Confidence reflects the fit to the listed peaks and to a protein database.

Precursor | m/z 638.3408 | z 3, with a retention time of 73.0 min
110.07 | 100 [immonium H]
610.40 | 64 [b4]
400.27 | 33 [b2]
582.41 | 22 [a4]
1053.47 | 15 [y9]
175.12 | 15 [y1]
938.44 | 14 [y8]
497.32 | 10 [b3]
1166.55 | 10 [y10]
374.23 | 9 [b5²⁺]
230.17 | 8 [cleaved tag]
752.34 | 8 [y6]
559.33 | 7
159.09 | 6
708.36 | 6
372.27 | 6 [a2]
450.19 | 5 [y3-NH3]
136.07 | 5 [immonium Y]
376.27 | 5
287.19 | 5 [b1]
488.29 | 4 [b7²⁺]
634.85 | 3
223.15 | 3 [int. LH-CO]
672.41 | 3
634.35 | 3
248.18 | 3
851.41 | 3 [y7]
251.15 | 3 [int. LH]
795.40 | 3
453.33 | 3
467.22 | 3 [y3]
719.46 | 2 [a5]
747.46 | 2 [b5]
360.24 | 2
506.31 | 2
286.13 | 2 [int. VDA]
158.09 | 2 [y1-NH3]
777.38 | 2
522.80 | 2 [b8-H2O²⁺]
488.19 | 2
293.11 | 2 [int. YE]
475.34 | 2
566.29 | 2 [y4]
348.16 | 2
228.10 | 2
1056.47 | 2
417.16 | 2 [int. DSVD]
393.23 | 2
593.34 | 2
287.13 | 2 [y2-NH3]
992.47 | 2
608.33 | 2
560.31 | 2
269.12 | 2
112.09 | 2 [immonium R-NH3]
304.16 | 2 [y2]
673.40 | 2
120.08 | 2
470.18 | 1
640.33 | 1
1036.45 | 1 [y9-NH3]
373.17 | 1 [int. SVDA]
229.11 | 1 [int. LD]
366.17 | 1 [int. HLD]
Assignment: [+229.1629]-GLPLHLDSVDAVYER 0.99
Mass error: -13.1 ppm | Share of listed intensity explained: 83% | Cleavages seen: 13 of 14 | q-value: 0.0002 | Protein: Matrix metalloproteinase-17 (Mmp17, Q9R0S3) | Protein's organism: Mus musculus | Neutral mass: 1912.001 Da | Stretches of unproven order: D10-A11

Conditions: The sample is from Mus musculus. Experimental condition: run type: fraction series; material: striatum; mixed conditions: vehicle + L-dopa and sitagliptin + L-dopa; fraction: fraction 11. Protease: trypsin. Which instrument and fragmentation? Orbitrap Exploris 240 and HCD.